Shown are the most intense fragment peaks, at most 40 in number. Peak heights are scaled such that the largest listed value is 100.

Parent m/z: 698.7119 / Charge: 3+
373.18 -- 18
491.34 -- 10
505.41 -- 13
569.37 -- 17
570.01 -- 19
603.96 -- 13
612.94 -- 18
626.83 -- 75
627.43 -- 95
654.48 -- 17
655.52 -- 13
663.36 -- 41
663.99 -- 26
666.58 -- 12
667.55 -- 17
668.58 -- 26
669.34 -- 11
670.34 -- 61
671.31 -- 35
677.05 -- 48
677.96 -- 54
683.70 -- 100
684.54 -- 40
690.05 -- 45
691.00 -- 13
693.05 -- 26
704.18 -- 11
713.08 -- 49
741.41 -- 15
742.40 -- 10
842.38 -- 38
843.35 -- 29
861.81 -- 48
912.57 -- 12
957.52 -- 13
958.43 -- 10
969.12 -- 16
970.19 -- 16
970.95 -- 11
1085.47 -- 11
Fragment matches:
626.83  b9²⁺
670.34  y6
713.08  b11²⁺
861.81  b14²⁺
842.38  y8
668.58  b10-H2O²⁺
693.05  prec-H2O³⁺
373.18  y3
654.48  a4
569.37  b8²⁺
741.41  y7
505.41  b7²⁺
957.52  y9
1085.47  y10
958.43  y9 isotope
Best candidate: [TMT6plex]-QRPAS[Formyl]LVQDTAPAETPR (prob. 35%)
Precursor neutral mass: 2093.114 Da

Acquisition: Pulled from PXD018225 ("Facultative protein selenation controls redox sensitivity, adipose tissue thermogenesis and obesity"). Source species: Mus musculus. Enzyme: trypsin. The peptide ions were fragmented by CID; the mass spectrometer was LTQ Orbitrap Velos. Low-resolution MS/MS; allow 0.5 m/z on fragment masses.